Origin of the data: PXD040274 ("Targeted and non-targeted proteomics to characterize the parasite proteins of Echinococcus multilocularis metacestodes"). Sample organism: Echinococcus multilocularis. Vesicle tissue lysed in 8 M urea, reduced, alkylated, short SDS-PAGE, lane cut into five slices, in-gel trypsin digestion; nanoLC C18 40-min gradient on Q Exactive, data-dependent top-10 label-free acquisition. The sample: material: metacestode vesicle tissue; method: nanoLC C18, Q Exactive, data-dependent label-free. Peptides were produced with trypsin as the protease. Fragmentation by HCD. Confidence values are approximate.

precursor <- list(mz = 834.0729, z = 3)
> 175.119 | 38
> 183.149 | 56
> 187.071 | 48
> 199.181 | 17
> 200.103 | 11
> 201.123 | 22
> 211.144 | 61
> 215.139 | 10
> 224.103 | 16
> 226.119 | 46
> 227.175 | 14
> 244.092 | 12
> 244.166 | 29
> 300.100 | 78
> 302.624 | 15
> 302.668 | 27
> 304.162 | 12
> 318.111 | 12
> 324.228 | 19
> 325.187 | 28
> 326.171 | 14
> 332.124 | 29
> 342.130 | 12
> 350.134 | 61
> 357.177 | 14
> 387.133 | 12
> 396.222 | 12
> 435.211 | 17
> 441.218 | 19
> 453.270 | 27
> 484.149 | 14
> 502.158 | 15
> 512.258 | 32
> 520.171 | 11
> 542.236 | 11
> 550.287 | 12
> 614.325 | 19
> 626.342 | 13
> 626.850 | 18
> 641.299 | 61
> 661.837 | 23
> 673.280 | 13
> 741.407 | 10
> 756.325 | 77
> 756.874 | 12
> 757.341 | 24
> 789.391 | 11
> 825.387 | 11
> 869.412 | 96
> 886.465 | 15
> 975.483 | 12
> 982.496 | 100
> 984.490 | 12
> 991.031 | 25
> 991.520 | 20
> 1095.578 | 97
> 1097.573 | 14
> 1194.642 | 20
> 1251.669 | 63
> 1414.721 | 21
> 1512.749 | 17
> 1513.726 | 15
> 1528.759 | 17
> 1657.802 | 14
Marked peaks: 175.119: y1; 183.149: internal PL-CO; 187.071: b2; 199.181: internal LL-CO; 211.144: internal PL; 227.175: internal LL; 244.092: internal EN; 300.100: b3-H2O; 304.162: y2; 318.111: b3; 324.228: internal PLL; 326.171: internal DPL; 357.177: internal LEN; 387.133: b4-H2O; 435.211: y7++; 441.218: y3; 453.270: internal PLLE; 502.158: b5-H2O; 512.258: y4; 520.171: b5; 626.342: y11++; 641.299: y5; 756.325: y6; 825.387: b8-H2O; 869.412: y7; 982.496: y8; 991.031: y17++; 1095.578: y9; 1194.642: y10; 1251.669: y11; 1414.721: y12; 1528.759: y13; 1657.802: y14
Suggested sequence: EGMSDPLLENYGVILLDEAHER
ID confidence: 99%
Modifications: none; Chemical formula: C108H170N28O38S; Theoretical neutral mass: 2499.1952 Da; Precursor mass error: +0.7 ppm; Bond coverage: 17 of 21; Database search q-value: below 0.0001; Protein: RNA helicase (EmuJ_001199400, A0A068XUV9); Protein positions: 167-188; Measured neutral mass: 2499.197 Da; Residues the ladder does not order: E1-G2, S4-D5, P6-L8